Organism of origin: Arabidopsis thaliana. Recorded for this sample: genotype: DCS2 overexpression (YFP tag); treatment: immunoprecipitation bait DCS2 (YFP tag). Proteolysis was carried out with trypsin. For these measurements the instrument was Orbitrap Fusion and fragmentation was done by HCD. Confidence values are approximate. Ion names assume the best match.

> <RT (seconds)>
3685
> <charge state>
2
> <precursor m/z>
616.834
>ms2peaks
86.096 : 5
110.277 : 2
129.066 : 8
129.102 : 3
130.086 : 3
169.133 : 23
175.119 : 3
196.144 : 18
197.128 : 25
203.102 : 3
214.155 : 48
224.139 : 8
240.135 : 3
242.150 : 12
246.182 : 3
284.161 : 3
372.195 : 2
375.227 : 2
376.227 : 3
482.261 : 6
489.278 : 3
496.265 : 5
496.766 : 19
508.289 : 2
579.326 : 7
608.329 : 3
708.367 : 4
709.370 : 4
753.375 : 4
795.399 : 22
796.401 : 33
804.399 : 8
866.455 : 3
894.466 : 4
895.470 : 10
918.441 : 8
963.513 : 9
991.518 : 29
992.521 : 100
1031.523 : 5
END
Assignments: L/I immonium = 86.096, y1+ = 175.119, a2+ = 214.155, b2-H2O+ = 224.139, b2+ = 242.150, internal-PVS = 284.161, y9++ = 496.265, y4+ = 508.289, y5+ = 579.326, precursor-NH3++ = 608.329, y6+ = 708.367, y7+ = 795.399, y8+ = 894.466, y9+ = 991.518
First choice: QIPVSEAYLGR
Probability correct: 0.99
Other possibilities: nothing close
Modified residues: none | Calculated mass: 1231.6561 Da | Explained intensity: 33% | Organism: Arabidopsis thaliana | Peptide ends: one end was not made by the enzyme | Order not shown by the fragments: Q1-I2, Y8-G10